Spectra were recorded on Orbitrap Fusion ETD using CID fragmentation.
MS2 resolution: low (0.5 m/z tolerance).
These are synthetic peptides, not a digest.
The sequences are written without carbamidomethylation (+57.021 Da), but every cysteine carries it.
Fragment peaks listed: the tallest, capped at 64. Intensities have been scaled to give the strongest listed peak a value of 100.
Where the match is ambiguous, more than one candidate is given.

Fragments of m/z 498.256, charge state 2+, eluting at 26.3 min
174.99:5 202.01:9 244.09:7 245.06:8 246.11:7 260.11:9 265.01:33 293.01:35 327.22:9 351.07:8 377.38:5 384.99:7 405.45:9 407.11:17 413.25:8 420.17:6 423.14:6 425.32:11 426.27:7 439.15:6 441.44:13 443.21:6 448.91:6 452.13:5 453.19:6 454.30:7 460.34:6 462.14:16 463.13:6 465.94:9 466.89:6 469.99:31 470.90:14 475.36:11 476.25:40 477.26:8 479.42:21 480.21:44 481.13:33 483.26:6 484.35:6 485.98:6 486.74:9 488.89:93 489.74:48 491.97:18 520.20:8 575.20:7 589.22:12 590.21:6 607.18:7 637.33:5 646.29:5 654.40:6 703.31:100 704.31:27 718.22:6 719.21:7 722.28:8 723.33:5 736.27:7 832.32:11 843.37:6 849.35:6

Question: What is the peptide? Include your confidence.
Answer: YENISELK
Probability: 0.99
Also possible: none

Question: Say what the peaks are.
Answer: 260.11 is y2; 265.01 is a2; 293.01 is b2; 407.11 is b3; 476.25 is y4; 477.26 is y4 M+1; 488.89 is parent-H2O 2+; 520.20 is b4; 589.22 is y5 or b5-H2O; 607.18 is b5; 703.31 is y6; 704.31 is y6 M+1; 718.22 is b6-H2O; 719.21 is b6-NH3; 736.27 is b6; 832.32 is y7; 849.35 is b7

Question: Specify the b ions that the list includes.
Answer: b2, b3, b4, b5, b6 and b7.

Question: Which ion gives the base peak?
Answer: The ion at m/z 703.31 is y6, corresponding to the last 6 residues (NISELK), charge 1+.

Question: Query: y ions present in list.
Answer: y2, y4, y6 and y7.

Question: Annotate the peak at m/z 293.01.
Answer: You are looking at b2 at m/z 293.01, which corresponds to the first 2 residues (YE), charge 1+.